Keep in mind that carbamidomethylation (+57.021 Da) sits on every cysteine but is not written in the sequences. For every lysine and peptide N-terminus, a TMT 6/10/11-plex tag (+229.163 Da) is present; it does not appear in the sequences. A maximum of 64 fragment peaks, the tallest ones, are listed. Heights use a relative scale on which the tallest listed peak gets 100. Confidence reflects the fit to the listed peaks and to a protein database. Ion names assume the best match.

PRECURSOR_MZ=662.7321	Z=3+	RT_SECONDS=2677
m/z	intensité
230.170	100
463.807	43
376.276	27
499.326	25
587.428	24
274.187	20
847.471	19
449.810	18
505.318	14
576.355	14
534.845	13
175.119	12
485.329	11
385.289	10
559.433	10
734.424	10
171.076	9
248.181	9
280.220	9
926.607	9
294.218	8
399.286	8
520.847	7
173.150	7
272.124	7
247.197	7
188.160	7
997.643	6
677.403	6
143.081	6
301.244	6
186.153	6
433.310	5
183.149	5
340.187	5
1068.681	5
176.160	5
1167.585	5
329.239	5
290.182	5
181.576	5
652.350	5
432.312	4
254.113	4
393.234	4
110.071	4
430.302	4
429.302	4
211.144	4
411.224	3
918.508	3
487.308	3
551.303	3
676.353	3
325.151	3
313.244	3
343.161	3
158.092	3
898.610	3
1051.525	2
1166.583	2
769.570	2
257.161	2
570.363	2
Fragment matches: 376.276 y_1 +K; 505.318 y_2 +E; 576.355 y_3 +A; 677.403 y_4 +T; 734.424 y_5 +G; 847.471 y_6 +P(+15.99); 918.508 y_7 +A; 587.428 b_1 +K; 294.218 b_1++; 399.286 b_3++ +PL; 926.607 b_4 +E; 463.807 b_4++; 997.643 b_5 +A; 499.326 b_5++; 1068.681 b_6 +A; 534.845 b_6++; 570.363 b_7++ +A; 487.308 y_2-H2O; 559.433 a_1; 769.570 a_3; 898.610 a_4; 143.081 int AA; 171.076 int P(+15.99)G; 183.149 int PL-CO; 211.144 int PL; 254.113 int EAA-H2O; 272.124 int EAA; 340.187 int PLE; 343.161 int EAAA; 411.224 int PLEA; 230.170 whole tag
First choice: KPLEAAAP(+15.99)GTAEK
Assignment confidence: high, 90%
Modifications: oxidation on P8 | Chemical formula: C80[13C]12H155N18[15N]3O26 | Calculated monoisotopic mass: 1985.1766 Da | Explained intensity: 66% | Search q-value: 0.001 | Protein match: Serpin H1 (Serpinh1, P19324) | Position in protein: 22-34 | Precursor neutral mass: 1985.174 Da | Order taken from the database: P2-L3

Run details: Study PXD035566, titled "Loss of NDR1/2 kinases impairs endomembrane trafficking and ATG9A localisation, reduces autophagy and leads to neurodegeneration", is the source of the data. The biological source of the sample is Mus musculus. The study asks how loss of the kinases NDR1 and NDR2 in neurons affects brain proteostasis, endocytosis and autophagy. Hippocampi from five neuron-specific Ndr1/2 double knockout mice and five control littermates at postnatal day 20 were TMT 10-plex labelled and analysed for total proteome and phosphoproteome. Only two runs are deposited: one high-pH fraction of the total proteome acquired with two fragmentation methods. Recorded for this sample: strain: C57BL/6J background; material: hippocampus; time: postnatal day 20; extract: total proteome (phospho-enrichment flow-through), high-pH reversed-phase fraction; tmt mix: 5 control and 5 Ndr1/2 double knockout hippocampi; fraction: high-pH fraction 4. Protease for the digest: trypsin. Setup: Orbitrap Eclipse, HCD.